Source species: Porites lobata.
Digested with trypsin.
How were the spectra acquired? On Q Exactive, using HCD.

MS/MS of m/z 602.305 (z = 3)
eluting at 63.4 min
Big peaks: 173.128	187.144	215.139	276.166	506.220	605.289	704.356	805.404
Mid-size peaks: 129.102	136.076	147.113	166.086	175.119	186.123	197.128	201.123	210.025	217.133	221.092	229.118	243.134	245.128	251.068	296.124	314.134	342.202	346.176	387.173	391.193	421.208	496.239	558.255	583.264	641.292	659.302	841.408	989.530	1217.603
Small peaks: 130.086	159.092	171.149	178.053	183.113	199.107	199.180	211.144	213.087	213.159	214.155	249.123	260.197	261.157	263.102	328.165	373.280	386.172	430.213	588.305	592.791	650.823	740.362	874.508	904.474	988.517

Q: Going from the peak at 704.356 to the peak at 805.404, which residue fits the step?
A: The peaks are 101.048 apart, matching threonine (T) with residue mass 101.048.

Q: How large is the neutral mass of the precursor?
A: Using (m/z − 1.00728) × 3, the mass is 1803.893 Da.

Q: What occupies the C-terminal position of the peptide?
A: Arginine, i.e. R.

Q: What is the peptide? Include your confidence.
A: LEPFTPDTVTVVDDTR
Confidence: secure, 99%

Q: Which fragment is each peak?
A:
* 175.119 = y1
* 276.166 = y2
* 391.193 = y3
* 506.220 = y4
* 605.289 = y5
* 704.356 = y6
* 805.404 = y7
* 904.474 = y8
* 1217.603 = y11
* 243.134 = b2
* 588.305 = b5
* 650.823 = y12-H2O(2+)
* 215.139 = a2
* 173.128 = internal TV-CO
* 183.113 = internal TV-H2O
* 199.107 = internal TP
* 201.123 = internal TV
* 213.087 = internal PD
* 217.133 = internal PF-CO
* 245.128 = internal PF
* 249.123 = internal FT
* 296.124 = internal TPD-H2O
* 314.134 = internal TPD
* 328.165 = internal PFT-H2O
* 346.176 = internal PFT
* 558.255 = internal PFTPD
* 659.302 = internal PFTPDT

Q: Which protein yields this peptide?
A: BRICHOS domain-containing protein (PLOB_00011613, A0ABN8QWW6), residues 164 to 179.

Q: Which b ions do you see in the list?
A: b2 and b5.

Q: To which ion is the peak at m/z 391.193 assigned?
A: m/z 391.193 is due to y3, that is, the last 3 residues (DTR), charge 1+.